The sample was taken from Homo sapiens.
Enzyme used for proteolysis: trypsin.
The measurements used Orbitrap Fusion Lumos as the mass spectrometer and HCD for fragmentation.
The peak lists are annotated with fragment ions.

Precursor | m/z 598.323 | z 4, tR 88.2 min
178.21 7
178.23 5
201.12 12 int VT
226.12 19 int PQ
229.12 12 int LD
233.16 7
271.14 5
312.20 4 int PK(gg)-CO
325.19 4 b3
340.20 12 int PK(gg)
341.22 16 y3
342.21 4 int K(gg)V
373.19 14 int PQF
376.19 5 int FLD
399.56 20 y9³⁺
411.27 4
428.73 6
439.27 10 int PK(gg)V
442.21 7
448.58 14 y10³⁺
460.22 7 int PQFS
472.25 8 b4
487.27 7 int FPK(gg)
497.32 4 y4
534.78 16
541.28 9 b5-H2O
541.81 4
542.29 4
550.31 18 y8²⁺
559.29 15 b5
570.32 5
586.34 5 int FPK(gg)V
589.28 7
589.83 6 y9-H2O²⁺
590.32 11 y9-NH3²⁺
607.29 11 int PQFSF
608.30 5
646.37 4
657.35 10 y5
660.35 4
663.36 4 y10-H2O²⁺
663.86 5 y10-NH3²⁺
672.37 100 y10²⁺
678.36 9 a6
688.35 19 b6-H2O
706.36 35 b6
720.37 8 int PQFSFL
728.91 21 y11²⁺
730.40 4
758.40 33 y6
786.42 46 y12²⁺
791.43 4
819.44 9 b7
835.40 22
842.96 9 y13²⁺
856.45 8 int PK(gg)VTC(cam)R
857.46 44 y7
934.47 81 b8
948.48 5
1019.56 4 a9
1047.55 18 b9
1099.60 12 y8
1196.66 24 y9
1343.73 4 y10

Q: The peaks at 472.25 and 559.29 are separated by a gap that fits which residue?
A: The two peaks differ by 87.04; this matches serine (S), residue mass 87.03.

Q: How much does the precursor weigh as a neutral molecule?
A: Applying (m/z − 1.00728) × 4 yields 2389.263 Da.

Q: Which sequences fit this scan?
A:
1. VPQFSFLDIFPK(gg)VTC(cam)RPPK (95%)

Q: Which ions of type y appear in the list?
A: y3, y4, y5, y6, y7, y8, y9, y10, y11, y12 and y13.

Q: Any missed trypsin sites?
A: There are none.

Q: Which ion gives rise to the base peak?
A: You are looking at y10²⁺ at m/z 672.37, which corresponds to the last 10 residues (FPKVTCRPPK), charge 2+.

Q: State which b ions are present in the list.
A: b3, b4, b5, b6, b7, b8 and b9.